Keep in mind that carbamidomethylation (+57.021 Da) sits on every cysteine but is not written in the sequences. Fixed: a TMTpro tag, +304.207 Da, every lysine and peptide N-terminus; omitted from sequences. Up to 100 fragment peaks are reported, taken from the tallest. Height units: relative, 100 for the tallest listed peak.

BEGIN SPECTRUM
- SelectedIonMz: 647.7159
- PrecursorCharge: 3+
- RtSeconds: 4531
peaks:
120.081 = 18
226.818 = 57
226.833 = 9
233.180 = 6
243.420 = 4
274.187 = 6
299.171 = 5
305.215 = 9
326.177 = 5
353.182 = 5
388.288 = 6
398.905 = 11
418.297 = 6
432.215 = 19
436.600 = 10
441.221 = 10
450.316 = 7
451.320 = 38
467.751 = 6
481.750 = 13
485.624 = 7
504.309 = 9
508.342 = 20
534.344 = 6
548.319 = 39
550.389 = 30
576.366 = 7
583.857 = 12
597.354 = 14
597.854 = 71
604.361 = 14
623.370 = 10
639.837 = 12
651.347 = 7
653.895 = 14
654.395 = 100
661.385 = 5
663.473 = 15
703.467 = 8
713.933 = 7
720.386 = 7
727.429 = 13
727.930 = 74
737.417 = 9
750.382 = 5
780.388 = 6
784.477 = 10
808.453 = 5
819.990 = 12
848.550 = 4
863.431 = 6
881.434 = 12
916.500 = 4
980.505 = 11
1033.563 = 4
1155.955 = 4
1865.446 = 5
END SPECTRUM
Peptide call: QAM(ox)ETVINALVK [99%]
Theoretical neutral mass: 1940.1262 Da
Precursor error: -0.2 ppm
Intensity explained: 18%
Observed mass: 1940.126 Da
Fragment annotation: [(305.215, "whole tag"), (451.320, "y1"), (504.309, "b2"), (550.389, "y2"), (651.347, "b3"), (663.473, "y3"), (780.388, "b4"), (848.550, "y5"), (863.431, "b5-H2O"), (881.434, "b5"), (916.500, "b6-CH4SO"), (980.505, "b6")]

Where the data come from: Digestion was done with trypsin. Recorded on Orbitrap Fusion Lumos.